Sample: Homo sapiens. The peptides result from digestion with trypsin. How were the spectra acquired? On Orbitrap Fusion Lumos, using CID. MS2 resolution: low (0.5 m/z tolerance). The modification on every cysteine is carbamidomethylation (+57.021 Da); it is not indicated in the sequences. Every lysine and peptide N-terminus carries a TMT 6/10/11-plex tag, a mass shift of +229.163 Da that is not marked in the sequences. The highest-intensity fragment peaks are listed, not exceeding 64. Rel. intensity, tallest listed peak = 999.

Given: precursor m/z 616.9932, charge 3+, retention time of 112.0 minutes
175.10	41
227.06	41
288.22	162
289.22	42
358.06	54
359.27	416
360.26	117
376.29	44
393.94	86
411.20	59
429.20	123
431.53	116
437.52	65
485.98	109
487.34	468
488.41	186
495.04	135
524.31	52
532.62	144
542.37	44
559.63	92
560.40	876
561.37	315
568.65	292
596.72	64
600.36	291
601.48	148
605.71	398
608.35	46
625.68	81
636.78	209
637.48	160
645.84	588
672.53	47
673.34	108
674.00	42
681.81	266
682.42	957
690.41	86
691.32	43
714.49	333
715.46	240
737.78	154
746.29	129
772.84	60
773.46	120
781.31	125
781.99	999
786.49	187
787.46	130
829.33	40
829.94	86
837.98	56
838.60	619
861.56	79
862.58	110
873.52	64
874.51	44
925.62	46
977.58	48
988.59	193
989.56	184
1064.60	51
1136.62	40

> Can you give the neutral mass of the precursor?
Take the m/z, subtract 1.00728, multiply what remains by 3, and you get 1847.958 Da.

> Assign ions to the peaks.
  175.10 y1
  288.22 y2
  359.27 y3
  487.34 y4
  600.36 y5
  714.49 y6
  861.56 y7
  431.53 y7 2+
  532.62 y9 2+
  596.72 y10 2+
  560.40 b3
  786.49 b5
  393.94 b5 2+
  873.52 b6
  988.59 b7
  495.04 b7 2+
  568.65 b8 2+
  625.68 b9 2+
  681.81 b10 2+
  781.31 b12 2+
  837.98 b13 2+
  542.37 b3-H2O
  485.98 b7-H2O 2+
  746.29 y13 2+ or b11 2+
  360.26 y3 iso1
  488.41 y4 iso1
  561.37 b3 iso1
  601.48 y5 iso1
  874.51 b6 iso1

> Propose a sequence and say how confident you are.
QTTPESDFNLQALR [99%]